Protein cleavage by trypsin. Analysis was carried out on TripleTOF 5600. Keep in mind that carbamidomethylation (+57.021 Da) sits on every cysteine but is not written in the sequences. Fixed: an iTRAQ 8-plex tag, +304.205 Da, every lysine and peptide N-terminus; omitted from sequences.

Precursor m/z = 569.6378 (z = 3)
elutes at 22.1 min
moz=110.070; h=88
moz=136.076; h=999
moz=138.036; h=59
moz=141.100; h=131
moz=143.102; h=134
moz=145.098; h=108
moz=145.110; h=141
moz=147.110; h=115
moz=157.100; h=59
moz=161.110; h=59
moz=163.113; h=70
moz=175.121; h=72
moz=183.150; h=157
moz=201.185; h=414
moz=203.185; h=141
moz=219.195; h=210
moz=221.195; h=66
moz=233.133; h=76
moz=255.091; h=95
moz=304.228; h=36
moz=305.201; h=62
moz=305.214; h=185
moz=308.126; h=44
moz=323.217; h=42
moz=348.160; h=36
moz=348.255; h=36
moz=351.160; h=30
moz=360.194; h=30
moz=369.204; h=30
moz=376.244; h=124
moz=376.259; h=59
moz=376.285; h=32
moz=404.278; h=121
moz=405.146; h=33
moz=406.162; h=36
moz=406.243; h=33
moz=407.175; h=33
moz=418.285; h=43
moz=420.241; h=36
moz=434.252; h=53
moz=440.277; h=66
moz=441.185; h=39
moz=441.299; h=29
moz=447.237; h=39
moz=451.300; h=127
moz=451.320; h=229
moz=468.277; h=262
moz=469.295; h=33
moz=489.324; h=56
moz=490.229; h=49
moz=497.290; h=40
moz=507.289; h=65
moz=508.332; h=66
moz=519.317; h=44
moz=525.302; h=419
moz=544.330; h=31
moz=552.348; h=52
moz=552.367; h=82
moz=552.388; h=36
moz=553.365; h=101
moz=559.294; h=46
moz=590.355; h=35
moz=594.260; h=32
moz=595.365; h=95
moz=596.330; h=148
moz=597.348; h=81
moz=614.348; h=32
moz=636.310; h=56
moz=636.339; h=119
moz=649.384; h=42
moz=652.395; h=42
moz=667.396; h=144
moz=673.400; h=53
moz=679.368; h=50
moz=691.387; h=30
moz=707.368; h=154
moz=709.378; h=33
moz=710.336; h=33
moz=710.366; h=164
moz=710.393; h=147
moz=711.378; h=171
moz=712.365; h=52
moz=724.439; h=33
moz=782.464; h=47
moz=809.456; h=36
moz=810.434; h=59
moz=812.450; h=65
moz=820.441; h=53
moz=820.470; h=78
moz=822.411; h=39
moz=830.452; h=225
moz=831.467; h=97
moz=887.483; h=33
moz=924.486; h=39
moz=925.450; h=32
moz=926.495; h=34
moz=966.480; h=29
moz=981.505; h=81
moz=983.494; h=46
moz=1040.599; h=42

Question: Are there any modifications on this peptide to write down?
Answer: The answer is no.

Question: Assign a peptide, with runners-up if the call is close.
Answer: AMEALYESGK (prob. 99%)

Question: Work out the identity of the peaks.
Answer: y1+ = 451.320; y2+ = 508.332; y3+ = 595.365; y4+ = 724.439; y5+ = 887.483; b1+ = 376.244; b2+ = 507.289; b3+ = 636.339; b4+ = 707.368; b5+ = 820.441; b6+ = 983.494; a1+ = 348.255; a4+ = 679.368; immonium Y = 136.076; cleaved tag = 305.214
Probably mixed in: YGANVDGYSPIYDTK (4+), giving b2+ = 525.302; y2+ = 552.367; b3+ = 596.330; y3+ = 667.396; b4+ = 710.366; y4+ = 830.452; y6+ = 1040.599